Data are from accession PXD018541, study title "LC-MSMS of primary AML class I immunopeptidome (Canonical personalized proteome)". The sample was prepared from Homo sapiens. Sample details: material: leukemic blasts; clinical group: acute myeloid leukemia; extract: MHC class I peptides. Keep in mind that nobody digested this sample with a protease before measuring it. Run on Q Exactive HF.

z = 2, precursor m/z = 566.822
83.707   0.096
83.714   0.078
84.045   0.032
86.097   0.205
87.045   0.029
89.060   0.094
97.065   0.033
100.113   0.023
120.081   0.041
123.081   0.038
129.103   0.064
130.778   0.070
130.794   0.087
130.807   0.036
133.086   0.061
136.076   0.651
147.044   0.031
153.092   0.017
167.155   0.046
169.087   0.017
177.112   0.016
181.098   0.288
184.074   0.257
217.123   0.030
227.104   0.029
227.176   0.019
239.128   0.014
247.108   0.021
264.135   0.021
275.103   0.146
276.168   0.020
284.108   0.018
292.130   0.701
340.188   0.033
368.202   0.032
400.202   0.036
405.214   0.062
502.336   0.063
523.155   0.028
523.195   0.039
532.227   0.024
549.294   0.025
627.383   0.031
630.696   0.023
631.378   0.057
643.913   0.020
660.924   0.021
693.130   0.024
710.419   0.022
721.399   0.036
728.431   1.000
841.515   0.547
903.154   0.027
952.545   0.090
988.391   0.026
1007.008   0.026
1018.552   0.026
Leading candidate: YQLPEILRT
Chance of being right: 99%
Modifications: none
Elemental formula: C52H85N13O15
Theoretical neutral mass: 1131.6288 Da
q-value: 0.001
Source protein: ATP-dependent DNA/RNA helicase DHX36 (DHX36, Q9H2U1)
Species: Homo sapiens
Order not shown by the fragments: Y1-Q2, R8-T9
Interpreted peaks:
m/z 276.168: y2
m/z 502.336: y4
m/z 631.378: y5
m/z 728.431: y6
m/z 841.515: y7
m/z 292.130: b2
m/z 405.214: b3
m/z 710.419: y6-H2O
m/z 952.545: y8-NH3
m/z 275.103: b2-NH3
m/z 264.135: a2
m/z 227.104: int. PE
m/z 227.176: int. IL
m/z 340.188: int. LPE
m/z 84.045: Imm-E-H2O
m/z 86.097: Imm-L/I
m/z 136.076: Imm-Y